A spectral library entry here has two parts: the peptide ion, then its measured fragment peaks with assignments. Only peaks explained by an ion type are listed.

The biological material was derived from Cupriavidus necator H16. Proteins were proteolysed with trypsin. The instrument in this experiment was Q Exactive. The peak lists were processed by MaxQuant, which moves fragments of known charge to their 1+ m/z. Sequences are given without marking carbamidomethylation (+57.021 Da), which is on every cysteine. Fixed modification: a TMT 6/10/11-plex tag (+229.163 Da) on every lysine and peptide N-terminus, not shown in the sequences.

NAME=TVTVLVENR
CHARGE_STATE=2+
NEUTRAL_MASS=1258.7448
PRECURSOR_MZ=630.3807
112.088, 5 [immonium R-NH3]; 158.094, 5 [y1-NH3]; 175.120, 22 [y1]; 230.172, 70 [intact tag]; 272.137, 9 [y2-NH3]; 289.164, 24 [y2];
303.225, 5 [a1]; 331.220, 12 [b1]; 430.289, 6 [b2]; 531.337, 10 [b3]; 743.489, 17 [b5]; 830.474, 6 [y7];
842.558, 6 [b6]; 929.544, 5 [y8]; 971.603, 5 [b7]; 1259.764, 100 [precursor]
Assignment confidence: confident, 99%

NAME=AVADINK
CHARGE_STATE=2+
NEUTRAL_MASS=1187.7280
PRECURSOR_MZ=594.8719
230.172, 38 [intact tag]; 273.214, 8 [a1]; 301.209, 19 [b1]; 372.283, 5 [a2]; 376.278, 7 [y1]; 400.278, 11 [b2];
471.315, 5 [b3]; 473.293, 1 [y2-NH3]; 490.321, 8 [y2]; 586.341, 23 [b4]; 603.405, 14 [y3]; 699.426, 5 [b5];
718.433, 5 [y4]; 789.470, 9 [y5]; 813.467, 3 [b6]; 888.537, 7 [y6]; 1188.739, 100 [precursor]
Assignment confidence: confident, 99%

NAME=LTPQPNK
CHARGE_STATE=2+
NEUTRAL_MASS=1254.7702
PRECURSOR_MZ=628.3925
230.172, 35 [intact tag]; 315.261, 8 [a1]; 343.256, 18 [b1]; 376.278, 11 [y1]; 416.310, 4 [a2]; 444.304, 19 [b2];
587.374, 28 [y3]; 641.422, 3 [a4]; 669.416, 6 [b4]; 698.405, 2 [y4-NH3]; 715.434, 2 [y4]; 812.485, 21 [y5];
913.534, 9 [y6]; 1255.782, 100 [precursor]
Assignment confidence: confident, 99%

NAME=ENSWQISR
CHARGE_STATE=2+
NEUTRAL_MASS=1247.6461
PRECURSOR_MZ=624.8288
101.072, 5 [immonium Q]; 112.088, 5 [immonium R-NH3]; 158.093, 7 [y1-NH3]; 159.093, 10 [immonium W]; 175.120, 26 [y1]; 230.172, 22 [intact tag];
245.126, 7 [y2-NH3]; 262.153, 3 [y2]; 331.220, 4 [a1]; 359.214, 5 [b1]; 375.237, 3 [y3]; 473.259, 4 [b2];
532.295, 3 [a3]; 560.290, 12 [b3]; 689.374, 2 [y5]; 718.375, 8 [a4]; 746.370, 12 [b4]; 776.409, 3 [y6];
846.433, 3 [a5]; 874.428, 16 [b5]; 890.451, 7 [y7]; 987.514, 3 [b6]; 1248.657, 100 [precursor]
Assignment confidence: confident, 99%

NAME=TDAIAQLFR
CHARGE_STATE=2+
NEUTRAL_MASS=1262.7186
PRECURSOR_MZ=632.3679
101.072, 9 [immonium Q]; 112.088, 6 [immonium R-NH3]; 120.082, 29 [immonium F]; 158.094, 9 [y1-NH3]; 175.120, 33 [y1]; 230.172, 39 [intact tag];
305.163, 9 [y2-NH3]; 331.220, 4 [b1]; 446.247, 17 [b2]; 517.284, 14 [b3]; 630.368, 19 [b4]; 634.370, 4 [y5];
701.406, 19 [b5]; 801.470, 4 [y7-NH3]; 818.492, 20 [y7]; 829.465, 17 [b6]; 933.516, 6 [y8]; 942.549, 6 [b7];
1263.732, 100 [precursor]
Assignment confidence: confident, 99%

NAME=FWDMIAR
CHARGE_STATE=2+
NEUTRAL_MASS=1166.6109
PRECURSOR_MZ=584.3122
104.054, 12 [immonium M]; 112.088, 9 [immonium R-NH3]; 120.082, 16 [immonium F]; 158.093, 18 [y1-NH3]; 159.093, 11 [immonium W]; 175.120, 72 [y1];
229.131, 15 [y2-NH3]; 230.172, 60 [intact tag]; 246.158, 6 [y2]; 302.115, 9 [int WD]; 349.246, 11 [a1]; 377.241, 15 [b1];
433.156, 5 [int WDM]; 490.283, 53 [y4]; 563.321, 5 [b2]; 605.310, 6 [y5]; 678.347, 80 [b3]; 791.388, 14 [y6];
809.388, 40 [b4]; 922.472, 11 [b5]; 1167.624, 100 [precursor]
Assignment confidence: confident, 99%